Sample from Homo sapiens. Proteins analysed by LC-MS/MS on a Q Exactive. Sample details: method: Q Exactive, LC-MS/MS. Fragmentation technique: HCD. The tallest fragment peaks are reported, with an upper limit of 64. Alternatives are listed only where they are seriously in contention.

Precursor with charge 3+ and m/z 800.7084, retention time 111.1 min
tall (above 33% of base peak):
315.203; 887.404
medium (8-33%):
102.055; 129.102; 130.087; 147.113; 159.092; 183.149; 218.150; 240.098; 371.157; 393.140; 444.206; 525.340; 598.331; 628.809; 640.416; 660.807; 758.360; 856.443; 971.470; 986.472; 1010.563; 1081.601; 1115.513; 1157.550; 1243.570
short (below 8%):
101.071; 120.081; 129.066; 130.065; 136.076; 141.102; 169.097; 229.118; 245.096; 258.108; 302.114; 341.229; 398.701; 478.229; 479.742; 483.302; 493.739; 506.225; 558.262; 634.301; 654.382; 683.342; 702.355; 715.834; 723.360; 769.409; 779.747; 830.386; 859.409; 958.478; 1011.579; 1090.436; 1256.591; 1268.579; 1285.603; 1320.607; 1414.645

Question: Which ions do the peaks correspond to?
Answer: immonium Q = 101.07, immonium E = 102.06, y1-18 = 129.10, y1-17 = 130.09, int PA-28 = 141.10, y1 = 147.11, immonium W = 159.09, int PA = 169.10, y2 = 218.15, int EV = 229.12, int EQ-18 = 240.10, int EQ = 258.11, int WD = 302.11, y3 = 315.20, b3 = 341.23, b8(2+) = 444.21, b5 = 483.30, b9(2+) = 493.74, y5 = 525.34, b10(2+) = 558.26, b6 = 598.33, y11-18(2+) = 634.30, y6 = 654.38, b7 = 758.36, y7 = 769.41, y8 = 856.44, a8 = 859.41, b8 = 887.40, a9 = 958.48, y9 = 971.47, b9 = 986.47, b10 = 1115.51, y10 = 1157.55, b11 = 1243.57, y11-17 = 1268.58, y11 = 1285.60, y12 = 1414.65

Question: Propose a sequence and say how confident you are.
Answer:
- LARAADC(+57.02)EVEQWDSDEPIPAK 99%

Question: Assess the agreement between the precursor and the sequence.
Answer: Calculated m/z 800.7094 implies an error of -1.2 ppm.

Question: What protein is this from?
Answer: Glyoxylate reductase/hydroxypyruvate reductase (GRHPR, Q9UBQ7), residues 23 to 43.

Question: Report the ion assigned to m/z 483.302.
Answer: For m/z 483.302, the assignment is b5: the first 5 residues (LARAA), charge 1+.

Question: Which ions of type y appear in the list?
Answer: y1, y2, y3, y5, y6, y7, y8, y9, y10, y11 and y12.